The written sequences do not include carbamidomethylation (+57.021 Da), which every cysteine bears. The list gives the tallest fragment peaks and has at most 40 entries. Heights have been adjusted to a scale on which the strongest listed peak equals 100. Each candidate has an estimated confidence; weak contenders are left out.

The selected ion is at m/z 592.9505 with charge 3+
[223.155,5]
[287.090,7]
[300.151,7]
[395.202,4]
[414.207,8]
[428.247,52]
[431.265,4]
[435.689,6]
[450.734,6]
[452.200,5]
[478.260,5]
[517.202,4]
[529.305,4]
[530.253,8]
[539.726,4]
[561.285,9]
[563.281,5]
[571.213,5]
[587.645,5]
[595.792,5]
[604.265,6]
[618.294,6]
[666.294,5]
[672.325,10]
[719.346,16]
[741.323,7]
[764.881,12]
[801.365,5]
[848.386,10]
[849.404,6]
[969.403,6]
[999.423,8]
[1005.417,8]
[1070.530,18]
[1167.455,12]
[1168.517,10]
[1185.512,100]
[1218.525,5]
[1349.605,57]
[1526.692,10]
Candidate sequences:
1) HLYFTGEKEEDPPSK, near certain
Molecular formula: C80H117N19O27
Monoisotopic mass: 1775.8366 Da
Mass error: -3.9 ppm
Backbone bonds with an ion: 8 of 14
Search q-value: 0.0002
Protein: Isoform 7 of Septin-4 (Septin4, P28661-7)
Organism: Mus musculus
Explained peaks: 223.155 a2, 414.207 b3, 428.247 y4, 561.285 b4, 666.294 b11-18^2+, 672.325 y6, 719.346 b6, 801.365 y7, 848.386 b7, 1349.605 b11, 1526.692 y13

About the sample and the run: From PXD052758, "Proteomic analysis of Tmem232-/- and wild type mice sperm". Source species: Mus musculus. Experimental condition: material: sperm from caudal epididymis; time: 8 weeks old; multiplexed genotypes: Tmem232 knockout and wild type. The peptides come from proteins digested with trypsin. MS instrument: timsTOF Pro. Where isotope peaks gave a fragment's charge, it was converted to its singly charged m/z.